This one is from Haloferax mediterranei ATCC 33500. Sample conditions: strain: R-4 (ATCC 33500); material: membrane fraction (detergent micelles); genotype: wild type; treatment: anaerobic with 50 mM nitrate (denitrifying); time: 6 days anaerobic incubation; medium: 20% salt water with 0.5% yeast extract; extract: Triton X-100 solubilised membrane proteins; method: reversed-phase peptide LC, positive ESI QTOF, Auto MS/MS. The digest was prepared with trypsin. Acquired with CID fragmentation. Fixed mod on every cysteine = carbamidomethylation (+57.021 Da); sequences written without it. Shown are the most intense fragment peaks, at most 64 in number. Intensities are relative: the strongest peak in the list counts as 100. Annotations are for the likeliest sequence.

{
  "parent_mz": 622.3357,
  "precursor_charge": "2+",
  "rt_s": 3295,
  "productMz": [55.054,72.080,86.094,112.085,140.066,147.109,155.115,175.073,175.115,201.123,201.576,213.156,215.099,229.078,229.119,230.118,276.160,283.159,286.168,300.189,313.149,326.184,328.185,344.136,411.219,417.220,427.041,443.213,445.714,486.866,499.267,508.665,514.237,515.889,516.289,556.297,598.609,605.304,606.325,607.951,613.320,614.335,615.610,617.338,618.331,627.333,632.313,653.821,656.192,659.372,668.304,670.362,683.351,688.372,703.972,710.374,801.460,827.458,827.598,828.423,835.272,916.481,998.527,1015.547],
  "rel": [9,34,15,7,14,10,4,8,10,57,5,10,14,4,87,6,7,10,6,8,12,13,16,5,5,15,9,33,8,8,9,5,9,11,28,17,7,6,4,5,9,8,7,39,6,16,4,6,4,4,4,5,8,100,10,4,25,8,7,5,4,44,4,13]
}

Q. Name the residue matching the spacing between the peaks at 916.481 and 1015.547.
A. It works out to 99.066, which fits valine (V) (residue mass 99.068).

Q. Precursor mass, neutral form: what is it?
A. 1242.657 Da, from (m/z − 1.00728) × 2.

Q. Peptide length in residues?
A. Its length is 11 residues.

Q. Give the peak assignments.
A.
| m/z | ion |
|---|---|
| 417.220 | y3 |
| 516.289 | y4 |
| 617.338 | y5 |
| 688.372 | y6 |
| 801.460 | y7 |
| 916.481 | y8 |
| 1015.547 | y9 |
| 229.119 | b2 |
| 328.185 | b3 |
| 443.213 | b4 |
| 556.297 | b5 |
| 627.333 | b6 |
| 827.458 | b8 |
| 499.267 | y4-NH3 |
| 670.362 | y6-H2O |
| 998.527 | y9-NH3 |
| 710.374 | b7-H2O |
| 201.123 | a2 |
| 300.189 | a3 |
| 72.080 | immonium V |
| 86.094 | immonium L/I |

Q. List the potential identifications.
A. DIVDIATVQNR (99%)

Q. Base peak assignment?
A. Peak at m/z 688.372, assigned y6: the last 6 residues (ATVQNR), charge 1+.

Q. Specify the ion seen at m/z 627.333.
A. m/z 627.333 corresponds to b6, i.e. the first 6 residues (DIVDIA), charge 1+.

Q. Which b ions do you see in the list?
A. b2, b3, b4, b5, b6 and b8.

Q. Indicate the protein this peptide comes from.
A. Oxidoreductase (yccK, I3R365), residues 175 to 185.